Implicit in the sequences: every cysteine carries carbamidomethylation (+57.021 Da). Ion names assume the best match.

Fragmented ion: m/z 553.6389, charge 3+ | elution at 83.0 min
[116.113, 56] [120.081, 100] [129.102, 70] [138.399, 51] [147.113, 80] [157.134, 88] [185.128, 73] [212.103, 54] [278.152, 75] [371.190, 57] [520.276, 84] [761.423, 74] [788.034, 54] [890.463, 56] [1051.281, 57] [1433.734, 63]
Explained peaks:
147.113,y1 +K
278.152,y2 +M
520.276,y4 +EI
761.423,y6 +LQ
890.463,y7 +E
185.128,b2 +AI
129.102,y1-H2O
157.134,a2
371.190,internal ELQ
Proposed peptides:
1) AIQTIELELQEIMK | 90%
Modified residues: none
Calculated monoisotopic mass: 1657.8961 Da
Precursor error: -0.7 ppm
Intensity explained: 60%
Backbone bonds with an ion: 6 of 13
From protein: glutamine--fructose-6-phosphate transaminase (isomerizing) (ASPBRDRAFT_208488, A0A1L9UGQ4)
Location: 317-330
Measured neutral mass: 1657.895 Da
Stretches of unproven order: A1-I2, Q3-L7, L9-Q10, E11-I12

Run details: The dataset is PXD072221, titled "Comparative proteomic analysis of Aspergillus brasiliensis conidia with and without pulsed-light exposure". The sample derives from Aspergillus brasiliensis CBS 101740. Recorded for this sample: strain: CBS 101740; material: conidia; treatment: pulsed light; dose: 1.24 J/cm2. Digest: trypsin. Recorded on Q Exactive HF.